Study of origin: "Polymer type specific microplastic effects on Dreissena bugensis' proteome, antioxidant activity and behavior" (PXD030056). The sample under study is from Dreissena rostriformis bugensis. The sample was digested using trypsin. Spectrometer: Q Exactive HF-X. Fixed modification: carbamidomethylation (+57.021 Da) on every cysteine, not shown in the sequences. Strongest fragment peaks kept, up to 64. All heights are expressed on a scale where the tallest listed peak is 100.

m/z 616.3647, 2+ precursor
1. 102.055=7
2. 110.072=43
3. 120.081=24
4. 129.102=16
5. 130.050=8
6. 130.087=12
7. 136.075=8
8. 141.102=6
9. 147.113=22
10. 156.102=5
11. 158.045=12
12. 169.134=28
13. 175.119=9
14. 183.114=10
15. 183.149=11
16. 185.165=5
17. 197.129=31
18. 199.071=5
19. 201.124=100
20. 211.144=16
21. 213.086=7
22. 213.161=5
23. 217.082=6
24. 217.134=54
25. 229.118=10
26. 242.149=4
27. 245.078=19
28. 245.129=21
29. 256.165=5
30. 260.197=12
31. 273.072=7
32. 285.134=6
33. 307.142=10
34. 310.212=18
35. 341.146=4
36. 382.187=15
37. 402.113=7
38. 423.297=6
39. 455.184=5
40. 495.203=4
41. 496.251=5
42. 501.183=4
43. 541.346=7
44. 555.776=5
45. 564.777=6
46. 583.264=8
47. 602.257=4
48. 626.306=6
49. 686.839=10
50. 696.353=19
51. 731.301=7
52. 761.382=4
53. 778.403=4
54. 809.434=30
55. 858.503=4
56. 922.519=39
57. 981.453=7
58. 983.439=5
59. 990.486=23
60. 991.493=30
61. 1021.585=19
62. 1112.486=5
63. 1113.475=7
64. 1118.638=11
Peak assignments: 136.075 = Y immonium, 175.119 = y1, 183.149 = a2, 211.144 = b2, 310.212 = b3, 423.297 = b4, 583.264 = y4, 696.353 = y5, 809.434 = y6, 922.519 = y7, 1021.585 = y8, 1118.638 = y9
Ranking: {"IPVILLNYMR": "99%"}
Elemental formula: C58H98N14O13S | Monoisotopic mass: 1230.7159 Da | Precursor mass error: -0.8 ppm | Intensity explained: 22% | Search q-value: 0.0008 | Neutral mass: 1230.715 Da